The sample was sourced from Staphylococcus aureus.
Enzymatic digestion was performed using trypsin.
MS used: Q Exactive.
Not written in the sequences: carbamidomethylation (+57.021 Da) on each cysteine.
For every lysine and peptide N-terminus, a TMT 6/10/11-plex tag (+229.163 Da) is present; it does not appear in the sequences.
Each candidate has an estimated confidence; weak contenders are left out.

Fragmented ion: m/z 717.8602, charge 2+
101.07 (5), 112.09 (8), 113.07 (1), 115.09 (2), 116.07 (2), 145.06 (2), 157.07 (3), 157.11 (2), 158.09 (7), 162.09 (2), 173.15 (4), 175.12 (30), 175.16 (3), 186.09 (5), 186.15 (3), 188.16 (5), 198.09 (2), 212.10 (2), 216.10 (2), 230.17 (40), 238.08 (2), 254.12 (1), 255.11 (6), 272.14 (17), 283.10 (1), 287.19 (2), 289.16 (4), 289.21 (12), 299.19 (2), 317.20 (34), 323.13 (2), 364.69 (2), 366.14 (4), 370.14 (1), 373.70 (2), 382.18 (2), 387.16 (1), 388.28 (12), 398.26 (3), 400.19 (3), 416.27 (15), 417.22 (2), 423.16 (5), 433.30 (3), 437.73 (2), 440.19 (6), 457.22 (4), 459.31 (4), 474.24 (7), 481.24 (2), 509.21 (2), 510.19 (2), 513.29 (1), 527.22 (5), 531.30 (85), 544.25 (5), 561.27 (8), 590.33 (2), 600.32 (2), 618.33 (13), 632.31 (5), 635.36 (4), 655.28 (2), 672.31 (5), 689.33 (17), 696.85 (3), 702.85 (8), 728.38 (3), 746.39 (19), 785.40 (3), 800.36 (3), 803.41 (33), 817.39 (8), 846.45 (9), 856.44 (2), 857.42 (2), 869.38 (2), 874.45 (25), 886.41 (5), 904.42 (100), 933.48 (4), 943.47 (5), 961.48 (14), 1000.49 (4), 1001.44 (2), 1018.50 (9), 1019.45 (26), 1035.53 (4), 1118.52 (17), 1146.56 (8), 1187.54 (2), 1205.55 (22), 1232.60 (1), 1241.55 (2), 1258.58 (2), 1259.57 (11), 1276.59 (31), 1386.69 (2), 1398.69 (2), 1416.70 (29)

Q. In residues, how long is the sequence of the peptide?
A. Its length is 12 residues.

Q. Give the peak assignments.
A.
904.42	y_9
531.30	b_3
230.17	whole tag
317.20	b_1
803.41	b_6
175.12	y_1
1019.45	y_10
874.45	b_7
746.39	b_5
689.33	y_7
272.14	y_2-NH3
1118.52	y_11
416.27	b_2
961.48	b_8
618.33	b_4
289.21	a_1
388.28	a_2
846.45	a_7
1018.50	b_9
1146.56	b_10
561.27	y_5
112.09	imm. R-NH3
817.39	y_8
474.24	y_4
158.09	y_1-NH3
886.41	y_9-H2O
632.31	y_6
101.07	imm. Q
672.31	y_7-NH3
544.25	y_5-NH3
186.09	QG internal
943.47	b_8-H2O
457.22	y_4-NH3
933.48	a_8
1000.49	b_9-H2O
289.16	y_2
785.40	b_6-H2O
728.38	b_5-H2O
800.36	y_8-NH3
400.19	y_3-NH3
398.26	b_2-H2O
145.06	SG internal
216.10	SQ internal
857.42	b_7-NH3
590.33	a_4
600.32	b_4-H2O
1001.44	y_10-H2O
856.44	b_7-H2O
417.22	y_3
157.11	y_1-H2O
198.09	SQ-H2O internal
513.29	b_3-H2O
387.16	SGQN internal

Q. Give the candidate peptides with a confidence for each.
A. SVDSQGASGQNR - 99%

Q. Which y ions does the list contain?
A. y1, y2, y3, y4, y5, y6, y7, y8, y9, y10 and y11.

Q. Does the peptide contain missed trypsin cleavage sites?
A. None.

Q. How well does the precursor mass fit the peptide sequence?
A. Theory gives m/z 717.8604; the error is then -0.2 ppm.